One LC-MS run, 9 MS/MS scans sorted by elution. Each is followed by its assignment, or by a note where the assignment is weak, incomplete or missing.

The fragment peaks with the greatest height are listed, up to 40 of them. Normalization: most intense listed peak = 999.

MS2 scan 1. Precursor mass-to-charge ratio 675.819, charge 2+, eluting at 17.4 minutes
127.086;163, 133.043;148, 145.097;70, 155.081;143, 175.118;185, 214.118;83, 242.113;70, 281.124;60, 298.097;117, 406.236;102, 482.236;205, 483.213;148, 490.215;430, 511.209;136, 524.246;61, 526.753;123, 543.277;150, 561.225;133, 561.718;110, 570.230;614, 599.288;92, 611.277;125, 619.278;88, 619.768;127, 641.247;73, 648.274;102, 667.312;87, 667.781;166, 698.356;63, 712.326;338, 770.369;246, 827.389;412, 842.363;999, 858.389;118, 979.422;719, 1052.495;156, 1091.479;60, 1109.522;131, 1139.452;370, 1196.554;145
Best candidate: GPSGPQGP[Oxidation]GGP[Oxidation]P[Oxidation]GP[Oxidation]K
Confidence: fair
Measured neutral mass: 1349.623 Da
Peak assignments: [(543.28, "y(5)"), (770.37, "y(8)"), (827.39, "y(9)"), (1052.50, "y(11)"), (526.75, "y(11)^2"), (1109.52, "y(12)"), (1196.55, "y(13)"), (155.08, "b(2)"), (242.11, "b(3)"), (524.25, "b(6)"), (1091.48, "b(13)"), (281.12, "b(4)-H2O"), (127.09, "a(2)"), (214.12, "a(3)"), (667.31, "precursor-NH3^2")]

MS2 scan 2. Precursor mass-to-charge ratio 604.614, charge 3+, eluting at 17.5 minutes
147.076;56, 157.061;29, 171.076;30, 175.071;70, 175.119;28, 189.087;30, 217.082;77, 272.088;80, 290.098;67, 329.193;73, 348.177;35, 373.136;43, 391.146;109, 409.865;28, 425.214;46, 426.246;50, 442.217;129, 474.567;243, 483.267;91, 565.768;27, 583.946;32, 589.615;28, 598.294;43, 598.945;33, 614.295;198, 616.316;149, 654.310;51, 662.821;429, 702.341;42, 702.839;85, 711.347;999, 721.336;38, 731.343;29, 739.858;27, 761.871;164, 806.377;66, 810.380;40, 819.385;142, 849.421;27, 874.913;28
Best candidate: SSDTPPPGGERN[Deamidated]GAQQGR
Confidence: firm
Modifications: deamidation on N12
Molecular formula: C71H114N26O30
Bond coverage: 9 of 17
Measured neutral mass: 1810.820 Da
Peak assignments: [(175.12, "y(1)"), (616.32, "y(6)"), (731.34, "y(7)"), (565.77, "y(11)^2"), (614.30, "y(12)^2"), (662.82, "y(13)^2"), (711.35, "y(14)^2"), (761.87, "y(15)^2"), (819.39, "y(16)^2"), (175.07, "b(2)"), (290.10, "b(3)"), (391.15, "b(4)"), (654.31, "y(13)-NH3^2"), (702.34, "y(14)-H2O^2"), (702.84, "y(14)-NH3^2"), (810.38, "y(16)-H2O^2"), (157.06, "b(2)-H2O"), (272.09, "b(3)-H2O"), (373.14, "b(4)-H2O"), (147.08, "a(2)"), (189.09, "internal DT-CO"), (217.08, "internal DT")]

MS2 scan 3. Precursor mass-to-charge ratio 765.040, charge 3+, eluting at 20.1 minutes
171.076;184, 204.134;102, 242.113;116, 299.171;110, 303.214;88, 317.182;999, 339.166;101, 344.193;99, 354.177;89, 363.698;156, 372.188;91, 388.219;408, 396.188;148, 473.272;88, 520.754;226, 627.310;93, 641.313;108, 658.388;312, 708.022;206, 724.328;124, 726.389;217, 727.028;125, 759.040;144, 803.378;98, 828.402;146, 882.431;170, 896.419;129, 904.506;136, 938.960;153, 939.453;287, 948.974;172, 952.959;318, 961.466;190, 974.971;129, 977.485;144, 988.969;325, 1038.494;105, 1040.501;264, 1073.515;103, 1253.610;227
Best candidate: GGLGSP[Oxidation]GPKGDKGEPGGP[Oxidation]GADGVP[Oxidation]GK
Confidence: speculative
Other possibilities: GGLGSP[Oxidation]GPKGDKGEP[Oxidation]GGPGADGVP[Oxidation]GK - speculative
Measured neutral mass: 2292.098 Da
Peak assignments (best match): [(204.13, "y(2)"), (317.18, "y(3)"), (473.27, "y(5)"), (1040.50, "y(12)"), (520.75, "y(12)^2"), (961.47, "y(21)^2"), (727.03, "y(24)^3"), (372.19, "b(5)"), (939.45, "b(11)"), (1253.61, "b(14)"), (627.31, "b(14)^2"), (988.97, "b(23)^2"), (299.17, "y(3)-H2O"), (952.96, "y(21)-NH3^2"), (354.18, "b(5)-H2O"), (344.19, "a(5)"), (759.04, "precursor-H2O^3"), (171.08, "internal P[Oxidation]G"), (242.11, "internal P[Oxidation]GA")]

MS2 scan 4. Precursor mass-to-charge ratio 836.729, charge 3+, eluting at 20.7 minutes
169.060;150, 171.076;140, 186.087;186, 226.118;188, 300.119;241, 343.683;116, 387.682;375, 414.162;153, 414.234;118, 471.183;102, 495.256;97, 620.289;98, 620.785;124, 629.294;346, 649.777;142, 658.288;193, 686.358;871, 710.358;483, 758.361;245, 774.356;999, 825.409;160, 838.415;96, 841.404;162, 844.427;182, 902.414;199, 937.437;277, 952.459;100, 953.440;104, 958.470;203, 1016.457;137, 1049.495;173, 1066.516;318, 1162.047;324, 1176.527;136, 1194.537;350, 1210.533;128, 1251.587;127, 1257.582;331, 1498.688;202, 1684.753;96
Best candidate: none found
Measured neutral mass: 2507.165 Da

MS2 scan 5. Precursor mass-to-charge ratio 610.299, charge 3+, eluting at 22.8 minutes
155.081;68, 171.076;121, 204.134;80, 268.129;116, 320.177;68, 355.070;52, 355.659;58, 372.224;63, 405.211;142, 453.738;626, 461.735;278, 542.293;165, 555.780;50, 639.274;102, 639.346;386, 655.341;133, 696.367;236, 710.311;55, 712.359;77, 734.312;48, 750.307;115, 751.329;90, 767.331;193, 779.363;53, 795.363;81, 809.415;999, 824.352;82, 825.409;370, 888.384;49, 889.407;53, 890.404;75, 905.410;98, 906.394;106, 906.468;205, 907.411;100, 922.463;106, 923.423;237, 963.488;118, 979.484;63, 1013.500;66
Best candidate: VGPP[Oxidation]GP[Oxidation]SGNAGPP[Oxidation]GPP[Oxidation]GPAGK
Confidence: speculative
Other possibilities: VGP[Oxidation]P[Oxidation]GPSGNAGPP[Oxidation]GPP[Oxidation]GPAGK - speculative
Measured neutral mass: 1827.875 Da
Peak assignments (best match): [(204.13, "y(2)"), (372.22, "y(4)"), (542.29, "y(6)"), (639.35, "y(7)"), (320.18, "y(7)^2"), (696.37, "y(8)"), (809.42, "y(9)"), (405.21, "y(9)^2"), (906.47, "y(10)"), (453.74, "y(10)^2"), (963.49, "y(11)"), (795.36, "b(9)"), (923.42, "b(11)"), (779.36, "y(18)-H2O^2"), (905.41, "b(11)-H2O"), (906.39, "b(11)-NH3"), (155.08, "internal GP"), (171.08, "internal P[Oxidation]G"), (268.13, "internal GPP[Oxidation]")]

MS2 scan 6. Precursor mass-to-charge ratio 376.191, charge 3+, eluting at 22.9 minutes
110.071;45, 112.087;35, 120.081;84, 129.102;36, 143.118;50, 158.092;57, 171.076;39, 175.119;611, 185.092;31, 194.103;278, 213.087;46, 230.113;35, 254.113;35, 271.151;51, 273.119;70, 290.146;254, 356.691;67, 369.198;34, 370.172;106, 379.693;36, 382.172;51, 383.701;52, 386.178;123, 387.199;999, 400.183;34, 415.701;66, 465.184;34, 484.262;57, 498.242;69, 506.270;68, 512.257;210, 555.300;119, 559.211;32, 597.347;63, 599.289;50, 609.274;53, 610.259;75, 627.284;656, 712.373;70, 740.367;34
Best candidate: N[Deamidated]NRPSGIPDR
Confidence: good
Modifications: deamidation on N1
Molecular formula: C45H75N17O17
Bond coverage: 6 of 9
Measured neutral mass: 1125.551 Da
Peak assignments: [(175.12, "y(1)"), (290.15, "y(2)"), (387.20, "y(3)"), (194.10, "y(3)^2"), (506.27, "y(9)^2"), (386.18, "b(3)"), (627.28, "b(6)"), (740.37, "b(7)"), (158.09, "y(1)-NH3"), (273.12, "y(2)-NH3"), (370.17, "y(3)-NH3"), (609.27, "b(6)-H2O"), (610.26, "b(6)-NH3"), (599.29, "a(6)"), (712.37, "a(7)"), (185.09, "internal PS"), (213.09, "internal PD"), (271.15, "internal NR"), (112.09, "Imm-R-NH3")]

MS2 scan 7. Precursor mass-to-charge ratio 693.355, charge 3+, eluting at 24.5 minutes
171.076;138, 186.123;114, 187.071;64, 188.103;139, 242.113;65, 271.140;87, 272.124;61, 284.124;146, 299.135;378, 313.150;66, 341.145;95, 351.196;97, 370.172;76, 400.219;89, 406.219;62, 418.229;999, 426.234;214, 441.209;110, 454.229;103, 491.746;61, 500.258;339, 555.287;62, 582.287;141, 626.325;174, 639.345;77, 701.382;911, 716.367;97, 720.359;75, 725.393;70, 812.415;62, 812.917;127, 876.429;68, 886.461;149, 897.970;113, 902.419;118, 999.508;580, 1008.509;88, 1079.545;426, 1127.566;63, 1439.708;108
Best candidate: GPEGIGKP[Oxidation]GAAGAP[Oxidation]GQP[Oxidation]GIP[Oxidation]GTK
Confidence: speculative
Measured neutral mass: 2077.043 Da
Peak assignments: [(418.23, "y(4)"), (701.38, "y(7)"), (351.20, "y(7)^2"), (886.46, "y(9)"), (999.51, "y(10)"), (500.26, "y(10)^2"), (1127.57, "y(12)"), (1439.71, "y(16)"), (720.36, "y(16)^2"), (812.92, "y(18)^2"), (897.97, "y(20)^2"), (284.12, "b(3)"), (341.15, "b(4)"), (454.23, "b(5)"), (639.35, "b(7)"), (1008.51, "b(12)"), (1079.55, "b(13)"), (400.22, "y(4)-H2O"), (812.42, "y(8)-NH3"), (406.22, "y(8)-H2O^2"), (491.75, "y(10)-NH3^2"), (555.29, "y(12)-H2O^2"), (626.33, "y(14)-H2O^2"), (313.15, "a(4)"), (426.23, "a(5)"), (171.08, "internal P[Oxidation]G"), (186.12, "internal GK"), (187.07, "internal EG"), (242.11, "internal QP[Oxidation]"), (271.14, "internal AAGA"), (272.12, "internal P[Oxidation]GT"), (299.14, "internal P[Oxidation]GQ"), (370.17, "internal AP[Oxidation]GQ"), (441.21, "internal P[Oxidation]GAAGA"), (582.29, "internal P[Oxidation]GQP[Oxidation]GI")]

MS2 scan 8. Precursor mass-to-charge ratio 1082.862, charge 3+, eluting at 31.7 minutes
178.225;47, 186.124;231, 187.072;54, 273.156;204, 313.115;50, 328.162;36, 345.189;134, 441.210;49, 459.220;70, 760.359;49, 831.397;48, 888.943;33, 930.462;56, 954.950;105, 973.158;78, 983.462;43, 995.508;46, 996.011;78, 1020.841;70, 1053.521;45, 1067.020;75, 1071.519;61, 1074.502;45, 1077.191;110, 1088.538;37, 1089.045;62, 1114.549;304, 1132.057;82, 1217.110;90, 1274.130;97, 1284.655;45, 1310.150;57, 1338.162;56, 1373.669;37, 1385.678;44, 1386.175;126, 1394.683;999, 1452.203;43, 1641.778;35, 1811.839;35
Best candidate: GESGKP[Oxidation]GANGLSGERGPP[Oxidation]GPQGLP[Oxidation]GLAGTAGEP[Oxidation]GR
Confidence: speculative
Measured neutral mass: 3245.564 Da
Peak assignments: [(345.19, "y(3)"), (760.36, "y(8)"), (831.40, "y(9)"), (1114.55, "y(12)"), (1284.66, "y(14)"), (888.94, "y(19)^2"), (995.51, "y(21)^2"), (1088.54, "y(23)^2"), (1132.06, "y(24)^2"), (1217.11, "y(26)^2"), (1274.13, "y(27)^2"), (1338.16, "y(29)^2"), (1394.68, "y(30)^2"), (1020.84, "y(33)^3"), (187.07, "b(2)"), (459.22, "b(5)"), (1067.02, "b(23)^2"), (328.16, "y(3)-NH3"), (1385.68, "y(30)-H2O^2"), (1386.18, "y(30)-NH3^2"), (313.12, "b(4)-H2O"), (441.21, "b(5)-H2O"), (1077.19, "precursor-NH3^3"), (186.12, "internal GK"), (273.16, "internal SGK"), (996.01, "y(21)^2+i"), (1089.05, "y(23)^2+i")]

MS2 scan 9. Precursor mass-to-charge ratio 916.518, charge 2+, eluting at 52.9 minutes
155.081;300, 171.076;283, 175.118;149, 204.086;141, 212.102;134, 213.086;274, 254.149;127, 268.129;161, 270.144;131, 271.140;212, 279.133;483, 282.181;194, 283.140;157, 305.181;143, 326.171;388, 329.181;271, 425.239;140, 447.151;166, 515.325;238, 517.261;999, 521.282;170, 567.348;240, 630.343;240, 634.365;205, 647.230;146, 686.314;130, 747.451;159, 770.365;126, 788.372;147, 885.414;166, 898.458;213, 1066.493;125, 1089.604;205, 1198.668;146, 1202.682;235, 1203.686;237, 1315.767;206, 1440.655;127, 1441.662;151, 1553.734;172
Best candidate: NGVIHLIDQVLIPDSAK
Confidence: firm
Modifications: none
Molecular formula: C82H138N22O25
Bond coverage: 8 of 16
Measured neutral mass: 1831.021 Da
Peak assignments: [(305.18, "y(3)"), (517.26, "y(5)"), (630.34, "y(6)"), (1198.67, "y(11)"), (271.14, "b(3)"), (521.28, "b(5)"), (634.37, "b(6)"), (747.45, "b(7)"), (1089.60, "b(10)"), (1202.68, "b(11)"), (1315.77, "b(12)"), (326.17, "internal IPD"), (1203.69, "b(11)+i")]

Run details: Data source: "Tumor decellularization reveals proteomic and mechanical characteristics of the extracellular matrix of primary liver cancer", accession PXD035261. Sample organism: Homo sapiens. Proteolysis was carried out with trypsin. The spectra come from Orbitrap Fusion Lumos, and fragmentation was by HCD.